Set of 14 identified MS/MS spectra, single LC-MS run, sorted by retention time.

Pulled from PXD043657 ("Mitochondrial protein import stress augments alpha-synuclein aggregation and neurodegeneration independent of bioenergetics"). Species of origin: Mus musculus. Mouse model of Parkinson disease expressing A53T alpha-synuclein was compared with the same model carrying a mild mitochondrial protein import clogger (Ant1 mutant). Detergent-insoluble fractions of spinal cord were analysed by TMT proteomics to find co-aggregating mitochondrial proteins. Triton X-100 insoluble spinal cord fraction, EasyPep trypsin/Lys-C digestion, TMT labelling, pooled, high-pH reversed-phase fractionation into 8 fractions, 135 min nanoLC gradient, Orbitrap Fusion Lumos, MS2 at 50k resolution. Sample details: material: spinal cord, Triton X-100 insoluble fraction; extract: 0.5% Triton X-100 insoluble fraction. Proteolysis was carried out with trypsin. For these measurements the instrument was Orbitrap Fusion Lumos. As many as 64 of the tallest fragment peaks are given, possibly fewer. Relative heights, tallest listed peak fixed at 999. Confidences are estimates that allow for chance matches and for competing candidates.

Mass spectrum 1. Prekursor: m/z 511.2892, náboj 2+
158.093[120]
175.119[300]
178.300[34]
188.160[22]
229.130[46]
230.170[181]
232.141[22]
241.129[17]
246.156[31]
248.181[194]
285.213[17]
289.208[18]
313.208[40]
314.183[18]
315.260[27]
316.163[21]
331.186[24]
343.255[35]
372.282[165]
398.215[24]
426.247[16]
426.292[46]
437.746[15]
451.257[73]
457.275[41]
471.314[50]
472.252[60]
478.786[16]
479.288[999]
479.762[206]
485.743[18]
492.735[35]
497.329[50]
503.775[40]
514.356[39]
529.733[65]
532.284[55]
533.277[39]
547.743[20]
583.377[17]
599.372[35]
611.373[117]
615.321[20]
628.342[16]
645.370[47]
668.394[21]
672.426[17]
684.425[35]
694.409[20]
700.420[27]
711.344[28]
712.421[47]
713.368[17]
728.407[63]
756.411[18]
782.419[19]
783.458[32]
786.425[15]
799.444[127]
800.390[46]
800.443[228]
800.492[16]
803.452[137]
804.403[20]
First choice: (tmt)-M(ox)IANTAR, strong
Order not fixed by the main ion series: A3-T5
Assigned peaks: 175.119 = y(1) | 246.156 = y(2) | 532.284 = y(5) | 645.370 = y(6) | 158.093 = y(1)-NH3 | 229.130 = y(2)-NH3 | 628.342 = y(6)-NH3 | 314.183 = y(6)-H2O++ | 426.292 = b(2)-CH4SO | 497.329 = b(3)-CH4SO | 611.373 = b(4)-CH4SO | 712.421 = b(5)-CH4SO | 783.458 = b(6)-CH4SO | 479.288 = p-CH4SO++ | 230.170 = tag ion

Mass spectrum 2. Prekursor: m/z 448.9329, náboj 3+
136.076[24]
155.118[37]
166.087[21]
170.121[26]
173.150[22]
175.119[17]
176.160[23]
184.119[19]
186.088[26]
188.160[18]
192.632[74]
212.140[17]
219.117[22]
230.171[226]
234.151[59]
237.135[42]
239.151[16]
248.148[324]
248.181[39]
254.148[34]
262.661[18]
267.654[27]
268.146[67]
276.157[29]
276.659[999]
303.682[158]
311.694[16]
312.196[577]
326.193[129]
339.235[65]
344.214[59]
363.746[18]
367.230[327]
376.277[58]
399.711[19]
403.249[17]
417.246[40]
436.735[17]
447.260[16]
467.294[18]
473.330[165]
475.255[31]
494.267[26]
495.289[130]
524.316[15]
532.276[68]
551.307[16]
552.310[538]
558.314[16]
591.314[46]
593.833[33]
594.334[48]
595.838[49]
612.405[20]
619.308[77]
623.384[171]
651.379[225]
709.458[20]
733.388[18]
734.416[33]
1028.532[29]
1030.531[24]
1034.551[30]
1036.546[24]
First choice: (tmt)-NMGSPRPK(tmt), strong
Order not fixed by the main ion series: P5-R6
Assigned peaks: 376.277 = y(1) | 473.330 = y(2) | 363.746 = y(4)++ | 344.214 = b(1) | 475.255 = b(2) | 532.276 = b(3) | 619.308 = b(4) | 436.735 = b(6)++ | 612.405 = y(3)-NH3 | 709.458 = y(4)-NH3 | 447.260 = a(2) | 591.314 = a(4) | 230.171 = tag ion

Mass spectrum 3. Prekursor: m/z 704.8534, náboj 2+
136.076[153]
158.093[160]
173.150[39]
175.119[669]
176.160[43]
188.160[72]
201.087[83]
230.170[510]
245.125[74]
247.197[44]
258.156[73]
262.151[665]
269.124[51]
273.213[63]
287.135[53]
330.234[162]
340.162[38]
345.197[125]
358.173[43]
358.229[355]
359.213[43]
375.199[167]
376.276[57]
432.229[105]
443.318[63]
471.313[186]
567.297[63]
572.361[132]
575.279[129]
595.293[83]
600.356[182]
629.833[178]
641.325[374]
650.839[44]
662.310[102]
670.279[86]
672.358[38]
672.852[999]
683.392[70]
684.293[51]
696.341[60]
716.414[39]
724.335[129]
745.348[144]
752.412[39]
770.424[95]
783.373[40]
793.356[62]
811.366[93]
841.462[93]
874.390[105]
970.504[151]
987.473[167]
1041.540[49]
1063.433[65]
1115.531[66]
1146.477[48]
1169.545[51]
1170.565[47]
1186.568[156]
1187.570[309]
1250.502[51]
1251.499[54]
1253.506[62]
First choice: (tmt)-QLEM(ox)SAEAER, very strong
Order not fixed by the main ion series: A6-E7, A8-E9
Assigned peaks: 175.119 = y(1) | 375.199 = y(3) | 575.279 = y(5) | 662.310 = y(6) | 358.229 = b(1) | 471.313 = b(2) | 600.356 = b(3) | 158.093 = y(1)-NH3 | 287.135 = y(2)-NH3 | 358.173 = y(3)-NH3 | 745.348 = y(7)-CH4SO | 874.390 = y(8)-CH4SO | 987.473 = y(9)-CH4SO | 683.392 = b(4)-CH4SO | 770.424 = b(5)-CH4SO | 841.462 = b(6)-CH4SO | 970.504 = b(7)-CH4SO | 1041.540 = b(8)-CH4SO | 330.234 = a(1) | 443.318 = a(2) | 572.361 = a(3) | 672.852 = p-CH4SO++ | 696.341 = p-NH3++ | 230.170 = tag ion

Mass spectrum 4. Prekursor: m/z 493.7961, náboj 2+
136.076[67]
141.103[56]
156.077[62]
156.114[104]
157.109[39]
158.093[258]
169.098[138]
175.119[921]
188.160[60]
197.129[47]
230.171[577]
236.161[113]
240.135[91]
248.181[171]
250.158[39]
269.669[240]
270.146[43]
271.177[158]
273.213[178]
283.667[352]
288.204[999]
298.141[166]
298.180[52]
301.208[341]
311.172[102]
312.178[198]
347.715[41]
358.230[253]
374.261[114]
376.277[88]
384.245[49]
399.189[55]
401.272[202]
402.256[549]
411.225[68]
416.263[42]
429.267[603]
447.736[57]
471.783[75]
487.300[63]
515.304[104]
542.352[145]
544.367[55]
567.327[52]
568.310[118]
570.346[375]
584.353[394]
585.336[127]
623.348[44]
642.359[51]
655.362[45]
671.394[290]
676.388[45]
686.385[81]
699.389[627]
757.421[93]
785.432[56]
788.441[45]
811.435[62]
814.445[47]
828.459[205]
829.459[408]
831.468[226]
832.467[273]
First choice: (tmt)-ATPAELR, very strong
Order not fixed by the main ion series: P3-A4
Assigned peaks: 175.119 = y(1) | 288.204 = y(2) | 585.336 = y(5) | 686.385 = y(6) | 301.208 = b(1) | 402.256 = b(2) | 570.346 = b(4) | 699.389 = b(5) | 157.109 = y(1)-H2O | 158.093 = y(1)-NH3 | 271.177 = y(2)-NH3 | 567.327 = y(5)-H2O | 568.310 = y(5)-NH3 | 384.245 = b(2)-H2O | 273.213 = a(1) | 374.261 = a(2) | 542.352 = a(4) | 671.394 = a(5) | 141.103 = internal PA-CO | 169.098 = internal PA | 270.146 = internal TPA | 298.141 = internal PAE | 399.189 = internal TPAE | 411.225 = internal PAEL | 230.171 = tag ion

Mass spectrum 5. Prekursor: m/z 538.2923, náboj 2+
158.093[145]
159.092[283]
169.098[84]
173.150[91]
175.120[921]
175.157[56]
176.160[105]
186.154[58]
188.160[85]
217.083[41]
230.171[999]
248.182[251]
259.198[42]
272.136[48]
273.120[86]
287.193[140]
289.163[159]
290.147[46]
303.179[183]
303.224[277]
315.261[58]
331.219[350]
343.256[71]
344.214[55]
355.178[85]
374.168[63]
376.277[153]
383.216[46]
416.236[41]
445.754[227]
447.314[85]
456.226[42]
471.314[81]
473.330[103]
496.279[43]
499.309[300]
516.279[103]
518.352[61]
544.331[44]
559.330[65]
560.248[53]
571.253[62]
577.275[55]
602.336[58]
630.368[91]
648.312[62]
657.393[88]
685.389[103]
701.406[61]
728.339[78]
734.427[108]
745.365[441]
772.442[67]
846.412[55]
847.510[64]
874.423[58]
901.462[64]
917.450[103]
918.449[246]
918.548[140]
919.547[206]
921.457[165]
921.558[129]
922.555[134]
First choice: (tmt)-TPAWTDR, very strong
Order not fixed by the main ion series: none
Assigned peaks: 175.120 = y(1) | 290.147 = y(2) | 577.275 = y(4) | 648.312 = y(5) | 745.365 = y(6) | 331.219 = b(1) | 499.309 = b(3) | 685.389 = b(4) | 901.462 = b(6) | 158.093 = y(1)-NH3 | 272.136 = y(2)-H2O | 273.120 = y(2)-NH3 | 374.168 = y(3)-NH3 | 560.248 = y(4)-NH3 | 728.339 = y(6)-NH3 | 303.224 = a(1) | 471.314 = a(3) | 657.393 = a(4) | 355.178 = internal PAW | 456.226 = internal PAWT | 571.253 = internal PAWTD | 159.092 = Imm-W | 230.171 = tag ion

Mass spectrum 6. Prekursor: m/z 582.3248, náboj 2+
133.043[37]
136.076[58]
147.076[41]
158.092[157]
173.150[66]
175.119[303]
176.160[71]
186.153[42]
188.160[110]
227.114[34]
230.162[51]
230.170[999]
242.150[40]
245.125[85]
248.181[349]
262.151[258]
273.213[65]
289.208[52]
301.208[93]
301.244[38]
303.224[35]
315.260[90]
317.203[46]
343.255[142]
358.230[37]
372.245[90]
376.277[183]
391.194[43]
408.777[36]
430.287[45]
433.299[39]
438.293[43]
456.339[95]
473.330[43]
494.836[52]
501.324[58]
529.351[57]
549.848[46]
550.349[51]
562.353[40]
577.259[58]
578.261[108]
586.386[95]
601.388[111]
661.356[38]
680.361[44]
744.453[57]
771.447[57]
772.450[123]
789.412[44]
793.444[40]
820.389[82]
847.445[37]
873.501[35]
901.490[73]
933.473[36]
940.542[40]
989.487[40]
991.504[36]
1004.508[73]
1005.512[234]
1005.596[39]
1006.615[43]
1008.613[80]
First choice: (tmt)-SIAC(cam)QLSR, very strong
Order not fixed by the main ion series: none
Assigned peaks: 175.119 = y(1) | 262.151 = y(2) | 847.445 = y(7) | 317.203 = b(1) | 430.287 = b(2) | 501.324 = b(3) | 661.356 = b(4) | 789.412 = b(5) | 158.092 = y(1)-NH3 | 245.125 = y(2)-NH3 | 289.208 = a(1) | 473.330 = a(3) | 133.043 = Imm-C(cam) | 230.170 = tag ion

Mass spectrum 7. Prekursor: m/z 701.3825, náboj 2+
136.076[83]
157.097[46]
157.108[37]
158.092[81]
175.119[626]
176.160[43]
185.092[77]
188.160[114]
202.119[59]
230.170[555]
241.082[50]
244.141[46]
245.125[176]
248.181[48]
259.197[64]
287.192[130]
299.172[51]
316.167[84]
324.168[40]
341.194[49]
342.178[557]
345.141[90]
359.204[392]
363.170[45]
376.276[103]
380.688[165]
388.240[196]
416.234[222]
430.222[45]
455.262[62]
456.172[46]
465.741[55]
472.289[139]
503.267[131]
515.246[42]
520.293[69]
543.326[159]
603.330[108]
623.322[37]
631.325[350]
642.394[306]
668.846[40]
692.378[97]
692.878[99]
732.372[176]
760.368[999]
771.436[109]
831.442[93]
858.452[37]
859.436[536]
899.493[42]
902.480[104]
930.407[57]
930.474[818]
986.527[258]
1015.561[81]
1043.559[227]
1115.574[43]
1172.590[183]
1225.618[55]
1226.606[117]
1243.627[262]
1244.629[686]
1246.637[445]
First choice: (tmt)-GESQEVALPSR, very strong
Order not fixed by the main ion series: P9-S10
Assigned peaks: 175.119 = y(1) | 359.204 = y(3) | 472.289 = y(4) | 543.326 = y(5) | 642.394 = y(6) | 771.436 = y(7) | 899.493 = y(8) | 986.527 = y(9) | 1115.574 = y(10) | 287.192 = b(1) | 416.234 = b(2) | 503.267 = b(3) | 631.325 = b(4) | 760.368 = b(5) | 859.436 = b(6) | 930.474 = b(7) | 1043.559 = b(8) | 157.108 = y(1)-H2O | 158.092 = y(1)-NH3 | 244.141 = y(2)-H2O | 245.125 = y(2)-NH3 | 341.194 = y(3)-H2O | 342.178 = y(3)-NH3 | 455.262 = y(4)-NH3 | 259.197 = a(1) | 388.240 = a(2) | 603.330 = a(4) | 732.372 = a(5) | 831.442 = a(6) | 902.480 = a(7) | 1015.561 = a(8) | 692.378 = p-H2O++ | 157.097 = internal PS-CO | 185.092 = internal PS | 345.141 = internal ESQ | 230.170 = tag ion | 692.878 = p-H2O++ M+1

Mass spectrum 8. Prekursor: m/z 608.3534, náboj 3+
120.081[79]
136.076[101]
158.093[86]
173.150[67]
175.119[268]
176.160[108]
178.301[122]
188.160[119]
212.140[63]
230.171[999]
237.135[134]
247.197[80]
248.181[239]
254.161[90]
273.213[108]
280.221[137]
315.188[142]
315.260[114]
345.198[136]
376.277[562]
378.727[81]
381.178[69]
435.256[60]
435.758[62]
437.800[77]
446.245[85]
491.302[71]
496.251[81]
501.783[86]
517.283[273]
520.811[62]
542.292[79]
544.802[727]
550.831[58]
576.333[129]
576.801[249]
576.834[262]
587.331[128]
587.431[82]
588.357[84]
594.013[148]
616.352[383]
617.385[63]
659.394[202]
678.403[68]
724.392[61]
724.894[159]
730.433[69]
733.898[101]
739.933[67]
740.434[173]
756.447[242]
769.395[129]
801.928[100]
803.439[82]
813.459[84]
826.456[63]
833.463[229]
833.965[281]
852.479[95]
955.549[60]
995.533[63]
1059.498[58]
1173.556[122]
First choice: (tmt)-DTAVPRPTPPADK(tmt), very strong
Order not fixed by the main ion series: P5-R6, P7-T8, P10-A11
Assigned peaks: 376.277 = y(1) | 491.302 = y(2) | 659.394 = y(4) | 756.447 = y(5) | 378.727 = y(5)++ | 739.933 = y(12)++ | 345.198 = b(1) | 446.245 = b(2) | 517.283 = b(3) | 616.352 = b(4) | 435.256 = b(6)++ | 724.392 = b(12)++ | 852.479 = b(6)-NH3 | 588.357 = a(4) | 381.178 = internal PPAD | 230.171 = tag ion | 435.758 = b(6)++ M+1

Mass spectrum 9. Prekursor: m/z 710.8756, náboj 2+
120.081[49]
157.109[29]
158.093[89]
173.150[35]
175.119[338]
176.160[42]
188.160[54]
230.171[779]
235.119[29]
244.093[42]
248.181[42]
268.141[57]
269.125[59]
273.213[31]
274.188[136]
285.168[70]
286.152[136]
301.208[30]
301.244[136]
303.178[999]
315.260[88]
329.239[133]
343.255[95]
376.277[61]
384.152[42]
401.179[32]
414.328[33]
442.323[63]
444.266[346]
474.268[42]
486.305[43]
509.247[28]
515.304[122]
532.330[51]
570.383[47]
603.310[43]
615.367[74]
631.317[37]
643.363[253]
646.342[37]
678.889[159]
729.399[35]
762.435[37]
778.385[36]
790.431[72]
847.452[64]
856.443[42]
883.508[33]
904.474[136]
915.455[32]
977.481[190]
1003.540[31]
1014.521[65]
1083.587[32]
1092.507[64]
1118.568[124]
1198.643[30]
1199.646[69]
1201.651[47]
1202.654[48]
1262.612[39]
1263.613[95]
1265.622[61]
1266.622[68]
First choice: (tmt)-VDAQFGGVDQR, very strong
Order not fixed by the main ion series: none
Assigned peaks: 175.119 = y(1) | 303.178 = y(2) | 631.317 = y(6) | 778.385 = y(7) | 977.481 = y(9) | 1092.507 = y(10) | 329.239 = b(1) | 444.266 = b(2) | 515.304 = b(3) | 643.363 = b(4) | 790.431 = b(5) | 847.452 = b(6) | 904.474 = b(7) | 1003.540 = b(8) | 1118.568 = b(9) | 157.109 = y(1)-H2O | 158.093 = y(1)-NH3 | 285.168 = y(2)-H2O | 286.152 = y(2)-NH3 | 401.179 = y(3)-NH3 | 301.244 = a(1) | 615.367 = a(4) | 762.435 = a(5) | 244.093 = internal DQ | 120.081 = Imm-F | 230.171 = tag ion

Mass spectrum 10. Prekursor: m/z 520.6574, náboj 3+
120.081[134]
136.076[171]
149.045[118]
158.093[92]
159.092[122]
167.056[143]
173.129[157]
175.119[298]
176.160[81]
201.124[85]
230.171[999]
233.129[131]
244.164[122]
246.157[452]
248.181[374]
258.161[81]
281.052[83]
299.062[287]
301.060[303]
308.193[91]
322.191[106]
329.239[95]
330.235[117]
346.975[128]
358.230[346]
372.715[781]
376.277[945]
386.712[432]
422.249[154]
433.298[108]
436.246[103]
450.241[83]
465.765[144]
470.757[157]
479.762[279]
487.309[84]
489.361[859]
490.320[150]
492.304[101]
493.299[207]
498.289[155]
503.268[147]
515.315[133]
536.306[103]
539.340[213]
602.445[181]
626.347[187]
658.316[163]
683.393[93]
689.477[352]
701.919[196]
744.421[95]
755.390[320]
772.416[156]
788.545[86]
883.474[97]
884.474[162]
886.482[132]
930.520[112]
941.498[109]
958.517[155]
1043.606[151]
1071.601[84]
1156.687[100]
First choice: (tmt)-REQEVSILK(tmt), very strong
Order not fixed by the main ion series: R1-E2
Assigned peaks: 376.277 = y(1) | 489.361 = y(2) | 602.445 = y(3) | 689.477 = y(4) | 788.545 = y(5) | 515.315 = b(2) | 258.161 = b(2)++ | 322.191 = b(3)++ | 772.416 = b(4) | 386.712 = b(4)++ | 436.246 = b(5)++ | 958.517 = b(6) | 479.762 = b(6)++ | 1071.601 = b(7) | 536.306 = b(7)++ | 1156.687 = y(8)-H2O | 498.289 = b(2)-NH3 | 626.347 = b(3)-NH3 | 755.390 = b(4)-NH3 | 941.498 = b(6)-NH3 | 470.757 = b(6)-H2O++ | 744.421 = a(4) | 930.520 = a(6) | 1043.606 = a(7) | 230.171 = tag ion

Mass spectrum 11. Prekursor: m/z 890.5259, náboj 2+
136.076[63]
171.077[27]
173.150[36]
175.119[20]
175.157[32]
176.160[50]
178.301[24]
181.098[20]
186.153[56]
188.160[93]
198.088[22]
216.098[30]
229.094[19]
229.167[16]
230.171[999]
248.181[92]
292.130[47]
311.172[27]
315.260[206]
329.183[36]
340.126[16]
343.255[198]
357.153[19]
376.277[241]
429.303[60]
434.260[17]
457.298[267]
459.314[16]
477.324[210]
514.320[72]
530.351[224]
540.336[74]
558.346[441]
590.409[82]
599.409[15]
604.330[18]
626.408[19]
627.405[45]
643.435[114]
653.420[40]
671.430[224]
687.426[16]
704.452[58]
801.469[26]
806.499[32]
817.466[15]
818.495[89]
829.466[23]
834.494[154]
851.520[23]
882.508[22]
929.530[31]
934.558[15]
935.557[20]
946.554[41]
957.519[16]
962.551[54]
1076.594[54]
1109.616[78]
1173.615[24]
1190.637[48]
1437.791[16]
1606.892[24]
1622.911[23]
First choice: (tmt)-LNTIYQNNLTK(tmt), very strong
Order not fixed by the main ion series: none
Assigned peaks: 376.277 = y(1) | 477.324 = y(2) | 590.409 = y(3) | 704.452 = y(4) | 818.495 = y(5) | 946.554 = y(6) | 1109.616 = y(7) | 1437.791 = y(10) | 343.255 = b(1) | 457.298 = b(2) | 558.346 = b(3) | 671.430 = b(4) | 834.494 = b(5) | 962.551 = b(6) | 1076.594 = b(7) | 1190.637 = b(8) | 459.314 = y(2)-H2O | 687.426 = y(4)-NH3 | 801.469 = y(5)-NH3 | 929.530 = y(6)-NH3 | 540.336 = b(3)-H2O | 653.420 = b(4)-H2O | 817.466 = b(5)-NH3 | 1173.615 = b(8)-NH3 | 315.260 = a(1) | 429.303 = a(2) | 530.351 = a(3) | 643.435 = a(4) | 806.499 = a(5) | 934.558 = a(6) | 198.088 = internal NT-H2O | 216.098 = internal NT | 229.094 = internal NN | 292.130 = internal YQ | 311.172 = internal NTI-H2O | 329.183 = internal NTI | 357.153 = internal QNN | 136.076 = Imm-Y | 230.171 = tag ion

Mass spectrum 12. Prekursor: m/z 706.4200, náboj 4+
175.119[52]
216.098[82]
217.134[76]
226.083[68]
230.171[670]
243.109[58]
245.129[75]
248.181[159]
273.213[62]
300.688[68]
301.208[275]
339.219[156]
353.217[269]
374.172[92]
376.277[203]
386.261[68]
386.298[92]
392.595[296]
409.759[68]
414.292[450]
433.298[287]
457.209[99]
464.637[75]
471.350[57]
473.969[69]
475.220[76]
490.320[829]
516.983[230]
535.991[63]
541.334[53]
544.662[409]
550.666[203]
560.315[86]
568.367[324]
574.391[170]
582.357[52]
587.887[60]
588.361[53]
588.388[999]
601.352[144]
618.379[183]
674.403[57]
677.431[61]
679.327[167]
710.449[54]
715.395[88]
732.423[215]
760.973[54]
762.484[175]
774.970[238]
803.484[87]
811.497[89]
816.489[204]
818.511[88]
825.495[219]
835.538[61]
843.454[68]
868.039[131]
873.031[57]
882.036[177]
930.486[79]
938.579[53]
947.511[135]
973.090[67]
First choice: (tmt)-ALPGHLK(tmt)PFETLLSQNQGGK(tmt), very strong
Order not fixed by the main ion series: P3-G4, P8-F9, S14-Q15
Assigned peaks: 376.277 = y(1) | 433.298 = y(2) | 490.320 = y(3) | 618.379 = y(4) | 732.423 = y(5) | 947.511 = y(7) | 301.208 = b(1) | 414.292 = b(2) | 568.367 = b(4) | 353.217 = b(5)++ | 818.511 = b(6) | 409.759 = b(6)++ | 588.388 = b(7)++ | 392.595 = b(7)+++ | 710.449 = b(9)++ | 473.969 = b(9)+++ | 774.970 = b(10)++ | 516.983 = b(10)+++ | 825.495 = b(11)++ | 550.666 = b(11)+++ | 882.036 = b(12)++ | 588.361 = b(12)+++ | 938.579 = b(13)++ | 601.352 = y(4)-NH3 | 715.395 = y(5)-NH3 | 843.454 = y(6)-NH3 | 930.486 = y(7)-NH3 | 816.489 = b(11)-H2O++ | 873.031 = b(12)-H2O++ | 973.090 = b(14)-H2O++ | 273.213 = a(1) | 386.298 = a(2) | 216.098 = internal SQ | 217.134 = internal PF-CO | 243.109 = internal QN | 245.129 = internal PF | 374.172 = internal PFE | 471.350 = internal LK(tmt) | 475.220 = internal PFET | 762.484 = internal PGHLK(tmt) | 230.171 = tag ion

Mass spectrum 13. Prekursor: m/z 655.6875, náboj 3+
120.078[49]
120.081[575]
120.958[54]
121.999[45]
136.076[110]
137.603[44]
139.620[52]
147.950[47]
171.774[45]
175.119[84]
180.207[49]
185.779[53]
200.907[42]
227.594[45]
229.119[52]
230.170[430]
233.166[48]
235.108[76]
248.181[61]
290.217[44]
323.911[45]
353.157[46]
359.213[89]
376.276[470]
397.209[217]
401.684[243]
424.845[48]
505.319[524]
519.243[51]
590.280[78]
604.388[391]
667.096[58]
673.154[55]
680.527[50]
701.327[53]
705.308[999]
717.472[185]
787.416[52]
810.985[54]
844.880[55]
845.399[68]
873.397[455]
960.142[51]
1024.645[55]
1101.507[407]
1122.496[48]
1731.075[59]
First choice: (tmt)-EC(cam)ADPALDFLVEK(tmt), very strong
Order not fixed by the main ion series: P5-A6, L7-D8
Assigned peaks: 376.276 = y(1) | 505.319 = y(2) | 604.388 = y(3) | 717.472 = y(4) | 359.213 = b(1) | 519.243 = b(2) | 590.280 = b(3) | 705.308 = b(4) | 873.397 = b(6) | 1101.507 = b(8) | 845.399 = a(6) | 229.119 = internal LD | 397.209 = internal DPAL | 120.081 = Imm-F | 230.170 = tag ion

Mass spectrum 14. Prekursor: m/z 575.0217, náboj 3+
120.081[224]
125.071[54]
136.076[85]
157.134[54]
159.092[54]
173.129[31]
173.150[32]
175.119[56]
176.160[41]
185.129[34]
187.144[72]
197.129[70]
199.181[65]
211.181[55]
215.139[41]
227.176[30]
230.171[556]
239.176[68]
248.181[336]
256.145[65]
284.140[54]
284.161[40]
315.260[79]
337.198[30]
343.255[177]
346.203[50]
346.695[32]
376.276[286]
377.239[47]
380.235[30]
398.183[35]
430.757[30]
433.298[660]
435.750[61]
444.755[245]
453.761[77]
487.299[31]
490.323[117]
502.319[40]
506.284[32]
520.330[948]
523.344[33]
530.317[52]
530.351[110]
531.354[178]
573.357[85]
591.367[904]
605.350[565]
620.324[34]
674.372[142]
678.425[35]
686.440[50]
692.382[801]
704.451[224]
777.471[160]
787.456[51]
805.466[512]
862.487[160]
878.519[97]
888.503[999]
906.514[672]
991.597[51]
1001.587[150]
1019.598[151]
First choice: (tmt)-LFDSLTLLASGK(tmt), very strong
Order not fixed by the main ion series: none
Assigned peaks: 376.276 = y(1) | 433.298 = y(2) | 520.330 = y(3) | 591.367 = y(4) | 704.451 = y(5) | 343.255 = b(1) | 490.323 = b(2) | 605.350 = b(3) | 692.382 = b(4) | 805.466 = b(5) | 906.514 = b(6) | 1019.598 = b(7) | 502.319 = y(3)-H2O | 573.357 = y(4)-H2O | 686.440 = y(5)-H2O | 674.372 = b(4)-H2O | 787.456 = b(5)-H2O | 888.503 = b(6)-H2O | 1001.587 = b(7)-H2O | 315.260 = a(1) | 777.471 = a(5) | 878.519 = a(6) | 991.597 = a(7) | 157.134 = internal LA-CO | 185.129 = internal LA | 187.144 = internal LT-CO | 197.129 = internal LT-H2O | 199.181 = internal LL-CO | 215.139 = internal LT | 227.176 = internal LL | 120.081 = Imm-F | 230.171 = tag ion